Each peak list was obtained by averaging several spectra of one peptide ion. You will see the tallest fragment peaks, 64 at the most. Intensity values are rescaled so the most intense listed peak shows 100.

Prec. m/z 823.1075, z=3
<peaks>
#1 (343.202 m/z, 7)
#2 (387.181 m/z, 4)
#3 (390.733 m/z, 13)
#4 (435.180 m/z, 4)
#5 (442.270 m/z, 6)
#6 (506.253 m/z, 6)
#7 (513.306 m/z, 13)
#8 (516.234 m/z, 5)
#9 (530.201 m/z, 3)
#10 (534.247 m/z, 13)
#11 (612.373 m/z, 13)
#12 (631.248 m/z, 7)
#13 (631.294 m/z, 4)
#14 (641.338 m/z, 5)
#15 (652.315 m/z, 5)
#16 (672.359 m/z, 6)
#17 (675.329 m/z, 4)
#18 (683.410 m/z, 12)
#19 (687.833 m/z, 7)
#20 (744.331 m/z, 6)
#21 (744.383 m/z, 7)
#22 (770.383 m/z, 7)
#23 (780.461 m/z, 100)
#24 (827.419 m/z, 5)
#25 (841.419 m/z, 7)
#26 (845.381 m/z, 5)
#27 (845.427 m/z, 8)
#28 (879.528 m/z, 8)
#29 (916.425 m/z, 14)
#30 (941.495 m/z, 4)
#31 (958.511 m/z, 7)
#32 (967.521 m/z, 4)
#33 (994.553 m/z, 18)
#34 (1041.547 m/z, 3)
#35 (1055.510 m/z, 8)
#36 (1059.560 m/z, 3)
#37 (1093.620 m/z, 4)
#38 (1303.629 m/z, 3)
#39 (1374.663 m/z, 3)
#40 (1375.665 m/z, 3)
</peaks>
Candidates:
1) VASEFPLTLTDEAVDVPAVAVPAR 99%
PTMs: none | Monoisotopic mass: 2466.3006 Da | Intensity explained: 77% | Cleavages seen: 17 of 23 | Order not shown by the fragments: V1-E4, D11-E12, P22-R24
Explained peaks: 343.20 -> y3+; 442.27 -> y4+; 513.31 -> y5+; 612.37 -> y6+; 683.41 -> y7+; 780.46 -> y8+; 390.73 -> y8++; 879.53 -> y9+; 994.55 -> y10+; 1093.62 -> y11+; 967.52 -> y19++; 387.18 -> b4+; 534.25 -> b5+; 631.29 -> b6+; 744.38 -> b7+; 845.43 -> b8+; 958.51 -> b9+; 1059.56 -> b10+; 1303.63 -> b12+; 1374.66 -> b13+; 516.23 -> b5-H2O+; 827.42 -> b8-H2O+; 1041.55 -> b10-H2O+; 506.25 -> a5+; 435.18 -> ASEF internal; 641.34 -> PLTLTD internal; 1375.67 -> b13+ isotope

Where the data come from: Organism: Zea mays. Fragmentation technique: CID.